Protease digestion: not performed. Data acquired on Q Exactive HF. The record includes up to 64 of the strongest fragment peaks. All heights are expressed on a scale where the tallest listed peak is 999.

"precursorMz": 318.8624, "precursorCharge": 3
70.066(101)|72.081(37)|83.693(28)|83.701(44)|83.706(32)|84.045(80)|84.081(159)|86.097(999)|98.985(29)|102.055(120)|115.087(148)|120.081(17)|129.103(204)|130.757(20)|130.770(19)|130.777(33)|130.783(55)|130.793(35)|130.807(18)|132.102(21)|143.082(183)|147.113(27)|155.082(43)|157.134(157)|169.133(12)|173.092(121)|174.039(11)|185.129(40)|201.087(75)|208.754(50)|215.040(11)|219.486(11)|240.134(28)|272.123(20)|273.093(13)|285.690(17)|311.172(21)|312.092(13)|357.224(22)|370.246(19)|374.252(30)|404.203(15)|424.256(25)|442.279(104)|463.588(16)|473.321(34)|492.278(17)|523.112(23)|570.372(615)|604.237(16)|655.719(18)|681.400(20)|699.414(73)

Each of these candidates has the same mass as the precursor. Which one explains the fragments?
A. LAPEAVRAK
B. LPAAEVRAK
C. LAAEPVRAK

Choose C, LAAEPVRAK. Matches among the b and y ions: 4 for A, 3 for B and 7 for C.

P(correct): 99%
Peaks accounted for: 70.07 -> immonium P, 72.08 -> immonium V, 84.05 -> immonium E-18, 84.08 -> immonium K-17, 86.10 -> immonium L/I, 102.06 -> immonium E, 115.09 -> internal-AA-28, 129.10 -> y1-18, 143.08 -> internal-AA, 147.11 -> y1, 157.13 -> a2, 173.09 -> internal-AE-28, 185.13 -> b2, 201.09 -> internal-AE, 272.12 -> internal-AAE, 285.69 -> y5^2+, 357.22 -> y3-17, 374.25 -> y3, 473.32 -> y4, 570.37 -> y5, 681.40 -> y6-18, 699.41 -> y6